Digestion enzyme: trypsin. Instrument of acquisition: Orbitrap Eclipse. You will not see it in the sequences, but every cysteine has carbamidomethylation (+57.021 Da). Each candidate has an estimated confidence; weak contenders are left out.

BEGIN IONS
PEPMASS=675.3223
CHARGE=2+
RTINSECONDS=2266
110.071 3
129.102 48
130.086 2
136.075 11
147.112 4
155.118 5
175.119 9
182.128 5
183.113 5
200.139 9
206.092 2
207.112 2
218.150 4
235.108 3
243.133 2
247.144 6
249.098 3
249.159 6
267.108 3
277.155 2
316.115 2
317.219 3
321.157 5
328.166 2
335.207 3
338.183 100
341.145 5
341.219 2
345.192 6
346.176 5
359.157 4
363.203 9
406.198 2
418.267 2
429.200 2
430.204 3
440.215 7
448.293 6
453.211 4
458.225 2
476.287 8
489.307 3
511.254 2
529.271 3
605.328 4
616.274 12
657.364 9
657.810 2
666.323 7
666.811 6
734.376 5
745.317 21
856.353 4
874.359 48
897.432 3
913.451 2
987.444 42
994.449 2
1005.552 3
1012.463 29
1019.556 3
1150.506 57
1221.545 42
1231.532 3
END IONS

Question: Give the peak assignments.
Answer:
| m/z | ion |
|---|---|
| 136.075 | imm. Y |
| 175.119 | y1 |
| 182.128 | b2-H2O |
| 183.113 | b2-NH3 |
| 200.139 | b2 |
| 207.112 | int(AY-CO) |
| 235.108 | int(AY) |
| 243.133 | int(LE) |
| 249.159 | int(YL-CO) |
| 277.155 | int(YL) |
| 321.157 | y2-NH3 |
| 335.207 | a3 |
| 338.183 | y2 |
| 345.192 | b3-H2O |
| 346.176 | b3-NH3 |
| 363.203 | b3 |
| 406.198 | int(YLE) |
| 440.215 | b7-H2O²⁺ |
| 448.293 | a4 |
| 453.211 | y3 |
| 476.287 | b4 |
| 605.328 | b5 |
| 616.274 | y4 |
| 666.323 | prec-H2O²⁺ |
| 666.811 | prec-NH3²⁺ |
| 734.376 | b6 |
| 745.317 | y5 |
| 856.353 | y6-H2O |
| 874.359 | y6 |
| 897.432 | b7 |
| 987.444 | y7 |
| 994.449 | b8-H2O |
| 1012.463 | b8 |
| 1150.506 | y8 |
| 1221.545 | y9 |

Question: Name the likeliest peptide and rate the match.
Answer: KAYLEEYDYR (0.99)

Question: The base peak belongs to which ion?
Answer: m/z: 338.183 | Ion: y2 | Description: the last 2 residues (YR), charge 1+

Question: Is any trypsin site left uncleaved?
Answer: Yes: after K1 (1 in all).

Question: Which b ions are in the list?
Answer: b2, b3, b4, b5, b6, b7 and b8.

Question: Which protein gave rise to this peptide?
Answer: Chloroplast protein import component Toc159 (Q9LKR1, Pisum sativum), residues 1140 to 1149; number of other genes with the same peptide: 3.